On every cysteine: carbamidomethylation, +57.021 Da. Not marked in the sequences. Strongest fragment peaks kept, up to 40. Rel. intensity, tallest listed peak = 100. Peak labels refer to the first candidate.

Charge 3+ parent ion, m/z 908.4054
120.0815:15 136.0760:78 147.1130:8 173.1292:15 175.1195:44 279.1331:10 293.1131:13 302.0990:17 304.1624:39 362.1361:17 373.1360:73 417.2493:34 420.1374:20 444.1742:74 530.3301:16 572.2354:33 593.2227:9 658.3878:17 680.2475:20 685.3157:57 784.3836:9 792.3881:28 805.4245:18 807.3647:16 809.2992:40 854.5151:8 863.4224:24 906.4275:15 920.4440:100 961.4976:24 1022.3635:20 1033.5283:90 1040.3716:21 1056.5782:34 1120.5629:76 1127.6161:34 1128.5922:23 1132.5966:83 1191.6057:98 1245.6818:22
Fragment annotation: imm. Y (136.0760), y1+ (175.1195), internal YE (293.1131), y2+ (304.1624), y3+ (417.2493), b3+ (420.1374), y4+ (530.3301), y5+ (658.3878), b5+ (680.2475), y6+ (805.4245), b6+ (809.2992), y7-CH4SO+ (854.5151), b9-H2O+ (1022.3635), y8+ (1033.5283), y9+ (1120.5629), y10+ (1191.6057)
First choice: CMQM(ox)LESGSYESIASDLM(ox)QLIER
Confidence in the match: highly likely
PTMs: oxidation on M4 and oxidation on M18; Calculated mass: 2722.1958 Da; Mass error: -0.5 ppm; Cleavages seen: 12 of 22; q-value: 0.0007; Taxon: Trypanosoma brucei; Measured neutral mass: 2722.194 Da

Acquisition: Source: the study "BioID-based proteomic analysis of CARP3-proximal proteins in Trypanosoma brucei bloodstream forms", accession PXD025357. Species of origin: Trypanosoma brucei. Recorded for this sample: material: cells; time: bloodstream form. The proteins were cleaved with trypsin. What were the spectra measured on? Q Exactive. Fragments with a clear isotope pattern were recalculated as singly charged ions.